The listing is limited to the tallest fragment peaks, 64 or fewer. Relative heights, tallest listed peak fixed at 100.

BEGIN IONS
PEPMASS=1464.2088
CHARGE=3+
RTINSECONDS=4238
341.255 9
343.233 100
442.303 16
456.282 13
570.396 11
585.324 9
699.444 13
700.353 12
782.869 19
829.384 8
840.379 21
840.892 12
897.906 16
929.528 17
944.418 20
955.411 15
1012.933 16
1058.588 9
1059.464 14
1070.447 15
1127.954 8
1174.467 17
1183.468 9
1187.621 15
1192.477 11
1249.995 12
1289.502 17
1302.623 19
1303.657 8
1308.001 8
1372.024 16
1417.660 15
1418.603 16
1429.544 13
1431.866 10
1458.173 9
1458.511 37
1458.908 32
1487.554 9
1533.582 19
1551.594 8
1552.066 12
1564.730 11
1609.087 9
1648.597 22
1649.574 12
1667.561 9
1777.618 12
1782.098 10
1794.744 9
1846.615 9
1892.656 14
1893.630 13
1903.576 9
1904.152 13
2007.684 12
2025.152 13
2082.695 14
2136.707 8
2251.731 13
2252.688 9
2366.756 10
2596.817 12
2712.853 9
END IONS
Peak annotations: {"y3": 343.233, "p-NH3^3+": 1458.511, "b14": 1648.597, "y14^2+": 840.379, "b8": 944.418, "y11": 1302.623, "b13": 1533.582, "y13^2+": 782.869, "b10": 1174.467, "y8": 929.528, "b11": 1289.502, "y4": 442.303, "y15^2+": 897.906, "y17^2+": 1012.933, "y23^2+": 1372.024, "y18^2+": 1070.447, "y10": 1187.621, "y16^2+": 955.411, "y12": 1417.660, "b9": 1059.464, "b16": 1892.656, "b4": 456.282, "b19": 2251.731, "y24^2+": 1429.544, "y6": 699.444, "b17": 2007.684, "y21^2+": 1249.995, "b22": 2596.817, "b6": 700.353, "b15": 1777.618, "y13": 1564.730, "y5": 570.396, "y20^2+": 1192.477, "b30^2+": 1782.098, "b20": 2366.756, "y20-H2O^2+": 1183.468, "y9": 1058.588, "b3": 341.255, "b5": 585.324, "y27^2+": 1609.087, "b31^2+": 1846.615, "y19^2+": 1127.954, "b7": 829.384, "y26^2+": 1551.594, "b18": 2136.707}
Sequence: VKIDEDEDDDDEDDEDDEDDDDDDFDDEETEEKVPVK
Assignment confidence: 0.99
PTMs: none
Elemental formula: C174H252N40O93
Calculated mass: 4389.6219 Da
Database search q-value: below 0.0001
Measured neutral mass: 4389.605 Da
Residues whose order the peaks leave open: V1-I3, E12-D13, P35-K37

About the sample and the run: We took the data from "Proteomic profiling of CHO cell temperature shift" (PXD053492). The analysed material came from Cricetulus griseus. The sample: strain: CHO-K1 (monoclonal antibody producing); material: cells; medium: SFM-II; treatment: temperature shift to 31 °C. Digestion was done with trypsin. Instrument and fragmentation method: Orbitrap Eclipse, HCD.